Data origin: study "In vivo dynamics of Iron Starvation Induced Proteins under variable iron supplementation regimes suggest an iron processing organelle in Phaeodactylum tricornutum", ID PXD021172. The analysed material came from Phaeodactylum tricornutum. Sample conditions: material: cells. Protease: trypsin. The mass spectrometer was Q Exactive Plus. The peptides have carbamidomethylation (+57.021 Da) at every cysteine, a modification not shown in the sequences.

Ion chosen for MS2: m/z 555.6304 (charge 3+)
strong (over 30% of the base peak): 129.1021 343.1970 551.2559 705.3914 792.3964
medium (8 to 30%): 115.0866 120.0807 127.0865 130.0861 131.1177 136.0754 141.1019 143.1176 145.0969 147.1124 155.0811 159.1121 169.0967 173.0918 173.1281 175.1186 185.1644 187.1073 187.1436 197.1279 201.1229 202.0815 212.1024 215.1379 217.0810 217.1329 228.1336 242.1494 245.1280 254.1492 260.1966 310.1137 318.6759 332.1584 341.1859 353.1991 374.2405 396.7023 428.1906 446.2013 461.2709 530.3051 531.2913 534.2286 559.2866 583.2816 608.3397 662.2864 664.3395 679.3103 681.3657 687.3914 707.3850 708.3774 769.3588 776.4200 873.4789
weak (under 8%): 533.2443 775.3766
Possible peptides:
#1 LQGHDLQPAPFSNIK: 0.99
Chemical formula: C75H117N21O22 | Precursor error: +0.7 ppm | Explained intensity: 48% | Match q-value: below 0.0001 | From protein: Transmembrane 9 superfamily member (RabX1, B7G0A0) | Location: 61-75 | Neutral mass: 1663.869 Da
Fragment annotation:
* 705.3914 = y6
* 129.1021 = y1-18
* 792.3964 = b7
* 551.2559 = b5
* 446.2013 = internal PFSN
* 120.0807 = Imm-F
* 664.3395 = b6
* 461.2709 = y4
* 147.1124 = y1
* 353.1991 = y6^2
* 608.3397 = y5
* 559.2866 = internal PFSNI
* 873.4789 = y8
* 130.0861 = y1-17
* 310.1137 = internal GHD
* 396.7023 = b7^2
* 242.1494 = b2
* 374.2405 = y3
* 332.1584 = internal PFS
* 534.2286 = b5-17
* 260.1966 = y2
* 775.3766 = b7-17
* 533.2443 = b5-18